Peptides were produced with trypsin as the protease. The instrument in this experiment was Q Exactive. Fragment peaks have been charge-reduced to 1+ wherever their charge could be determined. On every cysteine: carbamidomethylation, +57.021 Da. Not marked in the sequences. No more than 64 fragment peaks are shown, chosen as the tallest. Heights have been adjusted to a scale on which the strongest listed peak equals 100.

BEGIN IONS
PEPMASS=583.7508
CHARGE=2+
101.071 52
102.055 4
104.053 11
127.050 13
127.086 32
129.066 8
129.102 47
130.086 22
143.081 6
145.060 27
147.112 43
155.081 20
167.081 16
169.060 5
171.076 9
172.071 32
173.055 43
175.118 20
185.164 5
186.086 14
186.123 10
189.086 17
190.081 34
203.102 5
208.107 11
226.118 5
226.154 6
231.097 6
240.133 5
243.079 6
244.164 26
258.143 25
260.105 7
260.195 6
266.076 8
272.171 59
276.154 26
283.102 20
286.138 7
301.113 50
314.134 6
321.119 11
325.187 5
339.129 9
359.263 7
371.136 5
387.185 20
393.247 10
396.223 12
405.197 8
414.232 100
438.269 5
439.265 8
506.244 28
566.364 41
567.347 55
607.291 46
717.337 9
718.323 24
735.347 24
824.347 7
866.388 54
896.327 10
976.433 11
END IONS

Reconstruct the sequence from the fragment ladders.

Precursor at m/z 583.7508 and 2+, hence neutral mass 1165.487 Da.

y series read C-terminus first; origin at water plus a proton (19.018):
y1 147.112: +128.094 = K
y2 276.154: +129.042 = E
y3 405.197: +129.043 = E
y4 506.244: +101.047 = T
y5 607.291: +101.047 = T
y6 735.347: +128.056 = Q
y7 866.388: +131.041 = M
Going from the last y ion to the whole peptide (MH+): 300.11 = tentatively H + Y, or N + W, order unknown

b ladder (N-terminus first), start = proton (1.007):
b2 173.055: +172.048 = tentatively D + G, order unknown
b3 301.113: +128.058 = Q

The steps fix {172.048}QMQTTEEK, where a mass stands for residues that they leave open.

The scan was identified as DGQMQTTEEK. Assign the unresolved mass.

172.048: DG, 172.048 by calculation
Whole peptide: calculated 1165.492 Da, measured 1165.487.

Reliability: 0.99
Peaks accounted for:
101.071  imm. Q
102.055  imm. E
104.053  imm. M
129.102  y1-H2O
130.086  y1-NH3
145.060  a2
147.112  y1
173.055  b2
258.143  y2-H2O
276.154  y2
283.102  b3-H2O
301.113  b3
387.185  y3-H2O
405.197  y3
506.244  y4
607.291  y5
717.337  y6-H2O
718.323  y6-NH3
735.347  y6
866.388  y7
976.433  y8-H2O